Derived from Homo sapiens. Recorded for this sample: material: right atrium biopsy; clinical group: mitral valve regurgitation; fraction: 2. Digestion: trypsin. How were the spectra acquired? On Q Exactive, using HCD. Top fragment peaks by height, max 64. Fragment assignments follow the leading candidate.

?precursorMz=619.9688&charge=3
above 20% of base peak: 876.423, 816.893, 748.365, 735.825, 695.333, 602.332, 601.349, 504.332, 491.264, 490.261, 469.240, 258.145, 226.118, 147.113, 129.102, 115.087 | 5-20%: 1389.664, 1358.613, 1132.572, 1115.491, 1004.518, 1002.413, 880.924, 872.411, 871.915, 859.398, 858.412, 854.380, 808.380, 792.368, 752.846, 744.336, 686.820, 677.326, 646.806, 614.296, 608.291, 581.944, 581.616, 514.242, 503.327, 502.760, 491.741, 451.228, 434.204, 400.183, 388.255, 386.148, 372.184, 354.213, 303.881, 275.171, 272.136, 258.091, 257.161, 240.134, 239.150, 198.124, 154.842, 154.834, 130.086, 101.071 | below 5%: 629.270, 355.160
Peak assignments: y(1) +K = 147.113, y(2) +Q = 275.171, y(3) +I = 388.255, y(5) +C[Carbamidomethyl]E = 677.326, y(6) +A = 748.365, y(7) +Q = 876.423, y(8) +K = 1004.518, y(8)++ = 502.760, y(9) +Q = 1132.572, y(10)++ +C[Carbamidomethyl] = 646.806, y(11) +P = 1389.664, y(11)++ = 695.333, y(12)++ +D = 752.846, y(13)++ +K = 816.893, y(14)++ +Q = 880.924, b(2) +PQ = 226.118, b(3) +K = 354.213, b(4) +D = 469.240, b(7) +PC[Carbamidomethyl]Q = 854.380, b(8)++ +K = 491.741, b(12)++ = 735.825, b(13)++ +I = 792.368, y(1)-H2O = 129.102, y(1)-NH3 = 130.086, y(2)-H2O = 257.161, y(2)-NH3 = 258.145, y(7)-H2O = 858.412, y(7)-NH3 = 859.398, y(11)-NH3++ = 686.820, y(12)-NH3++ = 744.336, y(13)-NH3++ = 808.380, y(14)-H2O++ = 871.915, y(14)-NH3++ = 872.411, b(4)-H2O = 451.228, a(2) = 198.124, precursor-NH3+++ = 614.296, int. PC[Carbamidomethyl] = 258.091, int. QKD = 372.184, int. PC[Carbamidomethyl]Q = 386.148, int. PC[Carbamidomethyl]QK = 514.242, imm. Q = 101.071
Ranking:
#1 PQKDPC[Carbamidomethyl]QKQAC[Carbamidomethyl]EIQK: confident, 99%
PTMs: carbamidomethylation on C6 and carbamidomethylation on C11; Error: -1.5 ppm; Explained intensity: 69%; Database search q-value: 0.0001; Protein: Cx9C motif-containing protein 4 (CMC4, P56277); Protein's organism: Homo sapiens; Precursor neutral mass: 1856.885 Da